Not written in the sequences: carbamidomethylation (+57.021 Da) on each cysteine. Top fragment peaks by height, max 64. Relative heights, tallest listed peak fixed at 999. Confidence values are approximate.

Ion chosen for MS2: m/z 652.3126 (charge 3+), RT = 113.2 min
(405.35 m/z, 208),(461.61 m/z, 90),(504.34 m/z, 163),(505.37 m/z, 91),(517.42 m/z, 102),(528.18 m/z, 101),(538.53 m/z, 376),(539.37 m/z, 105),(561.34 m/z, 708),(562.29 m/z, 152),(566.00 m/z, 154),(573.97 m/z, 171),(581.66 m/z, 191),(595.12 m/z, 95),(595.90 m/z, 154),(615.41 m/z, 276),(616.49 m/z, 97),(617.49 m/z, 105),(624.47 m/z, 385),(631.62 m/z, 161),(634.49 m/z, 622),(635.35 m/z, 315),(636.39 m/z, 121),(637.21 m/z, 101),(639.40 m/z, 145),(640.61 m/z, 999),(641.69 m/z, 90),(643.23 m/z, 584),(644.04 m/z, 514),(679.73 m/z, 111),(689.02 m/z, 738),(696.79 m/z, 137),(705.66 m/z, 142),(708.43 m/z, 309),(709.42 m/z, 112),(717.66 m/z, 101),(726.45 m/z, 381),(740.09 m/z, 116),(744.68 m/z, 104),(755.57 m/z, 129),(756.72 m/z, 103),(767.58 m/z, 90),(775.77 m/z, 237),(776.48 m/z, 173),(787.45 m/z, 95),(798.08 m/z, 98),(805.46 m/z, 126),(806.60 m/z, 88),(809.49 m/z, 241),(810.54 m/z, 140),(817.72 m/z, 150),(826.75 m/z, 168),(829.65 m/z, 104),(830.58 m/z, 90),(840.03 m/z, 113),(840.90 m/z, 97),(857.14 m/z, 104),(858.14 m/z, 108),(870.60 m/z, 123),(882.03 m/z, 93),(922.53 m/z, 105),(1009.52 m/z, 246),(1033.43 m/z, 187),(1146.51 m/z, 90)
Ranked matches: {"ELTDSGSDEVLTFGVTER": "99%"}
Mods: none
Precursor error: -0.4 ppm
Backbone bonds with an ion: 8 of 17
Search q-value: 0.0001
Protein: Mitochondria-eating protein C-terminal domain-containing protein (A0A8W8KSA7)
Protein positions: 56-73
Taxon: Magallana gigas
Observed mass: 1953.916 Da
Residues whose order the peaks leave open: E1-L2, T3-S5, G6-D8, E9-V10, V15-R18
Assignments:
y3 or y7²⁺: 405.35
y4: 504.34
b10²⁺: 517.42
y5: 561.34
y5+i: 562.29
b11²⁺: 573.97
b12²⁺: 624.47
b13-H2O²⁺: 689.02
y13²⁺: 705.66
y6: 708.43
y6+i: 709.42
b14²⁺: 726.45
b8: 805.46
y7: 809.49
y7+i: 810.54
y16²⁺: 857.14
y8: 922.53
b10: 1033.43
b11: 1146.51

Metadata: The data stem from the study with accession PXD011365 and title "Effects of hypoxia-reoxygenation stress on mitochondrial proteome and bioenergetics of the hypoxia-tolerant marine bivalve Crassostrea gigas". Organism of origin: Magallana gigas. Sample conditions: material: gill mitochondria; extract: phosphoprotein-enriched mitochondrial proteins. Digestion protease: trypsin. For these spectra the fragmentation method was CID. Fragment masses are of low resolution, good to about 0.5 m/z.